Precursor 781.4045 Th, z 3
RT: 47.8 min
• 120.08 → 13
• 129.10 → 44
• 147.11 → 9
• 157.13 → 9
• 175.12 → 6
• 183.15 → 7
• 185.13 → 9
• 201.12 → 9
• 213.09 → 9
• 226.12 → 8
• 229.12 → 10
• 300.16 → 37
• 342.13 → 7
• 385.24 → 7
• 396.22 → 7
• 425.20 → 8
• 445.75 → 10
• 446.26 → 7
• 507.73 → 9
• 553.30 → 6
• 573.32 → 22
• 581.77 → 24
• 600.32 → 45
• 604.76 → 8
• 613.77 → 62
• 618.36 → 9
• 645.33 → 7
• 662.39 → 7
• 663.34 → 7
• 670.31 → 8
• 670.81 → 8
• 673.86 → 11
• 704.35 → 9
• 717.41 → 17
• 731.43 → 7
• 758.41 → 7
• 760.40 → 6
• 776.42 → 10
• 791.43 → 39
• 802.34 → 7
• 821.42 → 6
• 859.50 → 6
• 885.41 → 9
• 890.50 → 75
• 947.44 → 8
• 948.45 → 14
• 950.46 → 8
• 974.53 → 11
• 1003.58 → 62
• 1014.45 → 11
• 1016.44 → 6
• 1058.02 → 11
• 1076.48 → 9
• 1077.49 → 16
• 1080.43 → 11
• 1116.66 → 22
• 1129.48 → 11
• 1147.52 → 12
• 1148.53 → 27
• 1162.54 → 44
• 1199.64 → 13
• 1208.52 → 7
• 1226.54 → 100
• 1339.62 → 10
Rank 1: KVSFTVEVLLPDEGM(ox)QKYDK - confident, 99%
Modified residues: oxidation on M15
Elemental formula: C105H168N24O34S
Bond coverage: 12 of 19
Identified fragments: F immonium at 120.08; y1-H2O at 129.10; y1 at 147.11; internal TV at 201.12; internal PD at 213.09; internal VE at 229.12; internal PDE at 342.13; b7++ at 396.22; y3 at 425.20; b8++ at 445.75; y8++ at 507.73; y4 at 553.30; y10-CH4SO++ at 581.77; y10-H2O++ at 604.76; y10++ at 613.77; b6 at 662.39; y11++ at 670.31; y11++ 13C at 670.81; b7 at 791.43; y7-CH4SO at 821.42; y7 at 885.41; b8 at 890.50; y8-CH4SO at 950.46; b9 at 1003.58; y8 at 1014.45; y18++ at 1058.02; b10 at 1116.66; y9 at 1129.48; y10-CH4SO at 1162.54; y10-H2O at 1208.52; y10 at 1226.54; y11 at 1339.62

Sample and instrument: The sample analysed here came from Homo sapiens. Enzymatic digestion was performed using trypsin. Method used for fragmentation: HCD.